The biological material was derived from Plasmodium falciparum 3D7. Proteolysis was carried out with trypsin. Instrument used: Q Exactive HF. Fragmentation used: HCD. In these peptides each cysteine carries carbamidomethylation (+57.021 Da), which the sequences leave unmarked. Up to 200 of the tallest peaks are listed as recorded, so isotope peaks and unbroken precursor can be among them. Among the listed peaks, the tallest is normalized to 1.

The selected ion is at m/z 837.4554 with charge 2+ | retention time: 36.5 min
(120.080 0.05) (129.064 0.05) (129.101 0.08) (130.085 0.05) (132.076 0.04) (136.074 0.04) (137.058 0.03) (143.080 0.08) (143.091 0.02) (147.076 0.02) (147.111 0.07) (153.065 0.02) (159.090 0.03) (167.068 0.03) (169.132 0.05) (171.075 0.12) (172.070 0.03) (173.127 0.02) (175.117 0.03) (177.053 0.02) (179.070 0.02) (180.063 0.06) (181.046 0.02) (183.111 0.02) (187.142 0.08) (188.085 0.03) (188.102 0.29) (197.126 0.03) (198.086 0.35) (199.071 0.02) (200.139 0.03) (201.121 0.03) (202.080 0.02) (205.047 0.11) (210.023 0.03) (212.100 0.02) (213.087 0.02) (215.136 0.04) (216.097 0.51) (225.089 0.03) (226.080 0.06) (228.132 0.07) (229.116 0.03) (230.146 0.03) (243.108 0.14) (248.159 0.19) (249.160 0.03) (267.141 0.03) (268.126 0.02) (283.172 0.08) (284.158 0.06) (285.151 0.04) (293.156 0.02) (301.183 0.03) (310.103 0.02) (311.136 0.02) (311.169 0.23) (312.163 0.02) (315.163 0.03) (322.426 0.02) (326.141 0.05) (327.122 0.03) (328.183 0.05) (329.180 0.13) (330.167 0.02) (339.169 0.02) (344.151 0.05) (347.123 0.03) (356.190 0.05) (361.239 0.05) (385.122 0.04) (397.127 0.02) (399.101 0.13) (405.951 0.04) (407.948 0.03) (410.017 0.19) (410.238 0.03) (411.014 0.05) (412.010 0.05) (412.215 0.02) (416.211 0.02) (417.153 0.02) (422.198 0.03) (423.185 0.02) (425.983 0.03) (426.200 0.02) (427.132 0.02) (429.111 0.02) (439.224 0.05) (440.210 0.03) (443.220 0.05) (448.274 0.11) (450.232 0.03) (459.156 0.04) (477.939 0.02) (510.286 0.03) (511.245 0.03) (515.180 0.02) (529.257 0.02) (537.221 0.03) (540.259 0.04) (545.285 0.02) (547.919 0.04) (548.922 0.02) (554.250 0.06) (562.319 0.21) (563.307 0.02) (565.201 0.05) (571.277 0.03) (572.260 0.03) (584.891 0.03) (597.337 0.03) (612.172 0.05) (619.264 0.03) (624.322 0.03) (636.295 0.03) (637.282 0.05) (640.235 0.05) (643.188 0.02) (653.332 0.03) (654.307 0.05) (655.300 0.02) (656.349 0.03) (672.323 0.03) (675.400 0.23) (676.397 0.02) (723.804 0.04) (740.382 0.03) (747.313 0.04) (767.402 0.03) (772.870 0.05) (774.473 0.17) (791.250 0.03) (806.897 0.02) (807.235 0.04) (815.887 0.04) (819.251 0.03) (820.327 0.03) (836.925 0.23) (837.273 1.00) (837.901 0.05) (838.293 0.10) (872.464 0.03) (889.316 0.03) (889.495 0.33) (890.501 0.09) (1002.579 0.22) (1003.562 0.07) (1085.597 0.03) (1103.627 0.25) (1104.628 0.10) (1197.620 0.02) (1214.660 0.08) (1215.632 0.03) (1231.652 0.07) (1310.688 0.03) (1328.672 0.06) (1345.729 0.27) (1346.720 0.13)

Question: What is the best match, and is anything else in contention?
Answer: NTINQTIDVLNSITK
Reliability: 99%

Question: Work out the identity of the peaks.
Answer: 129.101 is y1-H2O+; 130.085 is y1-NH3+; 147.111 is y1+; 173.127 is int SI-CO; 183.111 is int SI-H2O; 187.142 is int TI-CO; 188.102 is a2+; 197.126 is int TI-H2O; 198.086 is b2-H2O+; 199.071 is b2-NH3+; 200.139 is int IN-CO; 201.121 is int SI; 202.080 is int NS; 215.136 is int TI; 216.097 is b2+; 228.132 is int IN; 229.116 is int ID; 230.146 is y2-H2O+; 243.108 is int NQ; 248.159 is y2+; 249.160 is y2+ M+1; 301.183 is a3+; 311.169 is b3-H2O+; 315.163 is int LNS; 328.183 is int IDV; 329.180 is b3+; 330.167 is int TID; 356.190 is int INQ; 361.239 is y3+; 416.211 is int NSIT; 426.200 is b4-NH3+; 443.220 is b4+; 448.274 is y4+; 545.285 is y5-NH3+; 554.250 is b5-NH3+; 562.319 is y5+; 571.277 is b5+; 655.300 is b6-NH3+; 672.323 is b6+; 675.400 is y6+; 676.397 is y6+ M+1; 767.402 is b7-H2O+; 774.473 is y7+; 872.464 is y8-NH3+; 889.495 is y8+; 890.501 is y8+ M+1; 1002.579 is y9+; 1103.627 is y10+; 1104.628 is y10+ M+1; 1214.660 is y11-NH3+; 1345.729 is y12+

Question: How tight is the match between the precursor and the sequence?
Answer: Calculated m/z 837.4571 implies an error of -2.0 ppm.

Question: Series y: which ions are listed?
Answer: y1, y2, y3, y4, y5, y6, y7, y8, y9, y10 and y12.

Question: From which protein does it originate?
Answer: Parasite-infected erythrocyte surface protein (PF3D7_0103900, Q8I2A1), residues 415 to 429.